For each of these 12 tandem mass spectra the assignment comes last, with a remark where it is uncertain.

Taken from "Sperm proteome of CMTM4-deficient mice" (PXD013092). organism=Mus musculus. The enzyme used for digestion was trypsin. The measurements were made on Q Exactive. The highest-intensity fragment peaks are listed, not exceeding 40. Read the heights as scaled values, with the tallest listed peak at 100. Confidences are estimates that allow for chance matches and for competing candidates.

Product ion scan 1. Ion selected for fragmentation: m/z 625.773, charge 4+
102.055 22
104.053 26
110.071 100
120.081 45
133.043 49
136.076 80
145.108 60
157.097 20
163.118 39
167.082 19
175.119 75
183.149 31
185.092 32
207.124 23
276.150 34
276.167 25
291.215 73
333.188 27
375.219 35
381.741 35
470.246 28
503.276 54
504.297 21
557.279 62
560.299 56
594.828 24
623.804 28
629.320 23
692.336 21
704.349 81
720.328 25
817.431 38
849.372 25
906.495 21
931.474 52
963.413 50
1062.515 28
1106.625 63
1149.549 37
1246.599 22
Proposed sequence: [iTRAQ4plex]-MVQGC[Carbamidomethyl]ENMC[Carbamidomethyl]PSMNLFSHGTR
Match probability: 99%
Modifications: an iTRAQ 4-plex tag on the N-terminus, carbamidomethylation on C5 and carbamidomethylation on C9
Stretches of unproven order: M8-C9
Fragment annotation: 102.055 = imm E; 104.053 = imm M; 110.071 = imm H; 120.081 = imm F; 133.043 = imm C(cam); 145.108 = whole tag; 157.097 = int PS-CO; 167.082 = int PS-H2O; 175.119 = y1; 185.092 = int PS; 276.150 = b1; 276.167 = y2; 333.188 = y3; 375.219 = b2; 470.246 = y4; 503.276 = b3; 557.279 = y5; 560.299 = b4; 623.804 = y11^2; 692.336 = a5; 704.349 = y6; 720.328 = b5; 817.431 = y7; 849.372 = b6; 931.474 = y8; 963.413 = b7; 1062.515 = y9; 1149.549 = y10; 1246.599 = y11

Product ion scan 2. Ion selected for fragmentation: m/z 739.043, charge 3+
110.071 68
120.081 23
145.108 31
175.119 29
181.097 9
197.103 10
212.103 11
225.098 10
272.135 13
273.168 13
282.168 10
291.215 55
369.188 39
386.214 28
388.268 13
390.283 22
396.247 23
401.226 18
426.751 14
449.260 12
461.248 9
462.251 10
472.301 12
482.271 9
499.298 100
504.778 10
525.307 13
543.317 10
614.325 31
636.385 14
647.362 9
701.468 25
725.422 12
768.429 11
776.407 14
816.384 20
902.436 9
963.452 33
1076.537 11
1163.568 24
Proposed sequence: [iTRAQ4plex]-HRFLSHQ[Deamidated]SIFSDDLPNR via the M+1 peak
Match probability: 75%
Close rivals: [iTRAQ4plex]-HRFLSHQSIFSDDLPNR via the M+2 peak 15%
The extra dalton could be deamidation or an isotope peak.
Fragment annotation under the best match: 110.071 = imm H; 120.081 = imm F; 145.108 = whole tag; 175.119 = y1; 197.103 = int SH-CO; 212.103 = int PN; 225.098 = int SH; 272.135 = y2-NH3; 282.168 = b1; 369.188 = y3-NH3; 386.214 = y3; 482.271 = y4-NH3; 499.298 = y4; 614.325 = y5; 768.429 = b5-NH3; 816.384 = y7; 963.452 = y8; 1076.537 = y9; 1163.568 = y10

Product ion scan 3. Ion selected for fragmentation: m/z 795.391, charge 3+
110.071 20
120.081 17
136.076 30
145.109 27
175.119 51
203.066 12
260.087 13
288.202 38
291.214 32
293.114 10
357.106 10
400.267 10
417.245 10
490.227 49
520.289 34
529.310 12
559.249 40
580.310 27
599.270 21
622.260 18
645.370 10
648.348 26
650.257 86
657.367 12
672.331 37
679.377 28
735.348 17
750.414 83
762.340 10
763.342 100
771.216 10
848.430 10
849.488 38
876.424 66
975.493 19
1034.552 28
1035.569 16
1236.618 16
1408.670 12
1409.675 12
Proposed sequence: [iTRAQ4plex]-ETDC[Carbamidomethyl]LLVGDSDGQVAVYELR via the M+1 peak
Match probability: 99%
Modifications: an iTRAQ 4-plex tag on the N-terminus and carbamidomethylation on C4
Stretches of unproven order: E1-D3, G8-D9, S10-Q13
Fragment annotation: 136.076 = imm Y; 145.109 = whole tag; 175.119 = y1; 203.066 = int DS; 260.087 = int GDS; 288.202 = y2; 293.114 = int YE; 417.245 = y3; 490.227 = b3; 580.310 = y4; 622.260 = a4; 650.257 = b4; 679.377 = y5; 735.348 = a5; 750.414 = y6; 763.342 = b5; 848.430 = a6; 849.488 = y7; 876.424 = b6; 975.493 = b7; 1236.618 = y11; 1408.670 = y13; 1409.675 = y13 iso1

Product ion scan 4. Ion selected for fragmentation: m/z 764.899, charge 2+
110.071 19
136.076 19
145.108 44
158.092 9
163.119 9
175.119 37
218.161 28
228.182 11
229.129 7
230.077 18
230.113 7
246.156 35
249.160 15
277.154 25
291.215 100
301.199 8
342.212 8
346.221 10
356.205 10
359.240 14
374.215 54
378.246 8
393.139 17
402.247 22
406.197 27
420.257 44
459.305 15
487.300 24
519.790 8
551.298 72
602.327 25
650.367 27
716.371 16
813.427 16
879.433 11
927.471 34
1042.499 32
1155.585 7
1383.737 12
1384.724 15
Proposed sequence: [iTRAQ4plex]-TQIN[Deamidated]NYVMEK[iTRAQ4plex]
Match probability: 99%
Modifications: an iTRAQ 4-plex tag on the N-terminus, deamidation on N4 and an iTRAQ 4-plex tag on K10
Stretches of unproven order: none
Fragment annotation: 136.076 = imm Y; 145.108 = whole tag; 218.161 = a1; 230.077 = int N[Deamidated]N; 246.156 = b1; 291.215 = y1; 346.221 = a2; 356.205 = b2-H2O; 374.215 = b2; 393.139 = int N[Deamidated]NY; 402.247 = y2-H2O; 420.257 = y2; 459.305 = a3; 487.300 = b3; 551.298 = y3; 602.327 = b4; 650.367 = y4; 716.371 = b5; 813.427 = y5; 879.433 = b6; 927.471 = y6; 1042.499 = y7; 1155.585 = y8

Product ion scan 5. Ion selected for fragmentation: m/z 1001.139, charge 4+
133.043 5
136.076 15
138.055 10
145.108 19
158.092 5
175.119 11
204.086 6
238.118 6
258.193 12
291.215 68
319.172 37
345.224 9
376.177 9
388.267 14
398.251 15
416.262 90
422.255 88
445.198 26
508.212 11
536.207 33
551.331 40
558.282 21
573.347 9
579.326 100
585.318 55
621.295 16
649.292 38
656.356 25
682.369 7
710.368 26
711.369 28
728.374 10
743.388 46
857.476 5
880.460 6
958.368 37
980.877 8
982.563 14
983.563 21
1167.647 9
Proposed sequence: [iTRAQ4plex]-AC[Carbamidomethyl]C[Carbamidomethyl]LPGTYGPDC[Carbamidomethyl]QEC[Carbamidomethyl]QGGSERPC[Carbamidomethyl]SGN[Deamidated]GYC[Carbamidomethyl]SGDGSR
Match probability: 60%
Fragment annotation: 133.043 = imm C(cam); 136.076 = imm Y; 145.108 = whole tag; 158.092 = y1-NH3; 175.119 = y1; 319.172 = y3; 376.177 = b2; 508.212 = a3; 536.207 = b3; 621.295 = a4; 649.292 = b4; 958.368 = y9; 980.877 = y19^2

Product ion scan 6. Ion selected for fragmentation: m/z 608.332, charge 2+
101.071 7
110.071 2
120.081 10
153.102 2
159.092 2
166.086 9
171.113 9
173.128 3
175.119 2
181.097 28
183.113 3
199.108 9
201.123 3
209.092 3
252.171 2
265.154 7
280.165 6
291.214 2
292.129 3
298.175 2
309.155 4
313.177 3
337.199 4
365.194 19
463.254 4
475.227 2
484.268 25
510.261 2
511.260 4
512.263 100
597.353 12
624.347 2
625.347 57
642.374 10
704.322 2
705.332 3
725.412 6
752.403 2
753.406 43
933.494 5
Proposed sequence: [iTRAQ4plex]-GYFIQPTVF
Match probability: 99%
Modifications: an iTRAQ 4-plex tag on the N-terminus
Stretches of unproven order: G1-Y2, P6-T7
Fragment annotation: 101.071 = imm Q; 120.081 = imm F; 166.086 = y1; 171.113 = int PT-CO; 173.128 = int TV-CO; 181.097 = int PT-H2O; 183.113 = int TV-H2O; 199.108 = int PT; 201.123 = int TV; 265.154 = y2; 280.165 = int PTV-H2O; 298.175 = int PTV; 337.199 = a2; 365.194 = b2; 463.254 = y4; 484.268 = a3; 512.263 = b3; 597.353 = a4; 625.347 = b4; 725.412 = a5; 753.406 = b5; 933.494 = b7-H2O

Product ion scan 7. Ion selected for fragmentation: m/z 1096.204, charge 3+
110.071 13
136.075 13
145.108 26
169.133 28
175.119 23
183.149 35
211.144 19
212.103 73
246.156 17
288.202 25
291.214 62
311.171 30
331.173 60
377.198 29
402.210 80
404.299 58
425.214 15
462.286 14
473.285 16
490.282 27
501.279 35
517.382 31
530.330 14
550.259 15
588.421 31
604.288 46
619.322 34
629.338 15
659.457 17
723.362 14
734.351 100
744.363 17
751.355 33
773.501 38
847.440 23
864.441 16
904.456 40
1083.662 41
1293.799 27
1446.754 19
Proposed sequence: [iTRAQ4plex]-TMLEDLGMDDEGDDDPVPLPNVNAAILK[iTRAQ4plex] via the M+1 peak
Match probability: 99%
Modifications: an iTRAQ 4-plex tag on the N-terminus and an iTRAQ 4-plex tag on K28
Stretches of unproven order: M8-V17, P18-L19, P20-V22
Fragment annotation: 145.108 = whole tag; 183.149 = int PL-CO; 211.144 = int PL; 212.103 = int PN; 246.156 = b1; 291.214 = y1; 311.171 = int PNV; 377.198 = b2; 404.299 = y2; 425.214 = int PNVN; 462.286 = a3; 490.282 = b3; 517.382 = y3; 588.421 = y4; 619.322 = b4; 659.457 = y5; 734.351 = b5; 773.501 = y6; 847.440 = b6; 904.456 = b7; 1083.662 = y9; 1293.799 = y11

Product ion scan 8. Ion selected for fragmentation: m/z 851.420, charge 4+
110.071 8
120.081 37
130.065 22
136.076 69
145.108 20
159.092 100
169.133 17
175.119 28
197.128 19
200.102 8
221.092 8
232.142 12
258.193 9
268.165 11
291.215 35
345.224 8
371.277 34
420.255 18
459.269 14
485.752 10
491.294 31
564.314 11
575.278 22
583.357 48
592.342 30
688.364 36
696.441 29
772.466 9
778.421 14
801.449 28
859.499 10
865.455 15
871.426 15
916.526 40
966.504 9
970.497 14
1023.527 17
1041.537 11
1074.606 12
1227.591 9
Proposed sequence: [iTRAQ4plex]-LLPDIYGWPVASDNWDQTYGTSWTAEK[iTRAQ4plex] via the M+1 peak
Match probability: 95%
Modifications: an iTRAQ 4-plex tag on the N-terminus and an iTRAQ 4-plex tag on K27
Stretches of unproven order: P3-D4, W8-Y19
Fragment annotation: 136.076 = imm Y; 145.108 = whole tag; 159.092 = imm W; 169.133 = int PV-CO; 197.128 = int PV; 221.092 = int YG; 258.193 = b1; 268.165 = int PVA; 291.215 = y1; 371.277 = b2; 420.255 = y2; 491.294 = y3; 583.357 = b4; 592.342 = y4; 696.441 = b5; 778.421 = y5; 859.499 = b6; 865.455 = y6; 916.526 = b7; 966.504 = y7; 1023.527 = y8

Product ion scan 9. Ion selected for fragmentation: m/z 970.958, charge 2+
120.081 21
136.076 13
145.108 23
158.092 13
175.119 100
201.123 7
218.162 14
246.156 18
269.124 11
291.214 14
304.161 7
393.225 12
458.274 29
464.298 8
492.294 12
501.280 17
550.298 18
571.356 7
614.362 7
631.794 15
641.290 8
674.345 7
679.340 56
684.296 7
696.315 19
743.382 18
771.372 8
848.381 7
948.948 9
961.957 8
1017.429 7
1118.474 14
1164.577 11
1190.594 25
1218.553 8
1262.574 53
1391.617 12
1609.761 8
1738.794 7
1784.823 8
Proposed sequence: [iTRAQ4plex]-TFVQENVYDEFVER with a sodium ion in place of a proton (+21.982 Da); the site is not settled
Match probability: 90%
Fragment annotation: 120.081 = imm F; 136.076 = imm Y; 145.108 = whole tag; 158.092 = y1-NH3; 175.119 = y1; 218.162 = a1; 246.156 = b1; 304.161 = y2; 393.225 = b2; 464.298 = a3; 492.294 = b3; 550.298 = y4; 679.340 = y5; 743.382 = a5; 771.372 = b5; 848.381 = y13^2; 961.957 = parent-H2O^2; 1262.574 = b9; 1391.617 = b10

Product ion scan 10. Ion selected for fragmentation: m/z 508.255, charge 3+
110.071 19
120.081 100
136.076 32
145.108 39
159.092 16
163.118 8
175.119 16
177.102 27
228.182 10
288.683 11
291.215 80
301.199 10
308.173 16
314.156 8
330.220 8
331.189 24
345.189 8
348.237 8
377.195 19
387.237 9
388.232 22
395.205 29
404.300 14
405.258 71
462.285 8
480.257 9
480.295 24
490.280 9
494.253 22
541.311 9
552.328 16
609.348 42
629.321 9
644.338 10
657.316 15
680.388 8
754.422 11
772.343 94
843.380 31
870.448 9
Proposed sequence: [iTRAQ4plex]-WYYN[Deamidated]AAGFNK[iTRAQ4plex]
Match probability: 99%
Modifications: an iTRAQ 4-plex tag on the N-terminus, deamidation on N4 and an iTRAQ 4-plex tag on K10
Stretches of unproven order: none
Fragment annotation: 120.081 = imm F; 136.076 = imm Y; 145.108 = whole tag; 159.092 = imm W; 291.215 = y1; 331.189 = b1; 388.232 = y2-NH3; 405.258 = y2; 494.253 = b2; 552.328 = y3; 609.348 = y4; 629.321 = a3; 657.316 = b3; 680.388 = y5; 772.343 = b4; 843.380 = b5

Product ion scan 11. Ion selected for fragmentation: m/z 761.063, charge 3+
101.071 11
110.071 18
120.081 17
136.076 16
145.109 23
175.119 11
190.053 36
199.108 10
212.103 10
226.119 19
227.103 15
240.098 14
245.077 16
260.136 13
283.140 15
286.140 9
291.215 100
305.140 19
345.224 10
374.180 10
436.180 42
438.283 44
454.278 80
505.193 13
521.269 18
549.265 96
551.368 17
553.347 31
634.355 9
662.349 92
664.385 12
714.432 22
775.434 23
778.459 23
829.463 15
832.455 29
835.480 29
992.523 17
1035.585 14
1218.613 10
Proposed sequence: [iTRAQ4plex]-C[Carbamidomethyl]MILIGIDEEQGPQVYK[iTRAQ4plex]
Match probability: 99%
Modifications: an iTRAQ 4-plex tag on the N-terminus, carbamidomethylation on C1 and an iTRAQ 4-plex tag on K17
Stretches of unproven order: I7-Q11, P13-Q14
Fragment annotation: 101.071 = imm Q; 136.076 = imm Y; 145.109 = whole tag; 226.119 = int PQ; 245.077 = int DE; 283.140 = int QGP; 286.140 = int GID; 291.215 = y1; 305.140 = b1; 436.180 = b2; 454.278 = y2; 521.269 = a3; 549.265 = b3; 553.347 = y3; 634.355 = a4; 662.349 = b4; 664.385 = y4-NH3; 775.434 = b5; 778.459 = y5; 832.455 = b6; 835.480 = y6

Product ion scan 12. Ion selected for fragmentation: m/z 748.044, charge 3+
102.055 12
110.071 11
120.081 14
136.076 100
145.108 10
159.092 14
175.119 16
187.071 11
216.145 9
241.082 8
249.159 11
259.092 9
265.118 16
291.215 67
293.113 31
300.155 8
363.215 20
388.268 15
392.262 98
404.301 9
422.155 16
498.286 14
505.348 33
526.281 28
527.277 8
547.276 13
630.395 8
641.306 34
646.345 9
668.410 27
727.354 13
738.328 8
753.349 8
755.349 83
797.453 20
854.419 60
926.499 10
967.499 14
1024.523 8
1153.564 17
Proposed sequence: [iTRAQ4plex]-AFYN[Deamidated]NVLGEYEEYITK[iTRAQ4plex]
Match probability: 95%
Modifications: an iTRAQ 4-plex tag on the N-terminus, deamidation on N4 and an iTRAQ 4-plex tag on K16
Stretches of unproven order: none
Fragment annotation: 102.055 = imm E; 120.081 = imm F; 136.076 = imm Y; 145.108 = whole tag; 187.071 = int GE; 216.145 = b1; 241.082 = int EE-H2O; 259.092 = int EE; 265.118 = int EY-CO; 291.215 = y1; 293.113 = int EY; 300.155 = int LGE; 363.215 = b2; 392.262 = y2; 422.155 = int EYE; 498.286 = a3; 505.348 = y3; 526.281 = b3; 641.306 = b4; 668.410 = y4; 727.354 = a5; 738.328 = b5-NH3; 755.349 = b5; 797.453 = y5; 854.419 = b6; 926.499 = y6; 967.499 = b7; 1024.523 = b8; 1153.564 = b9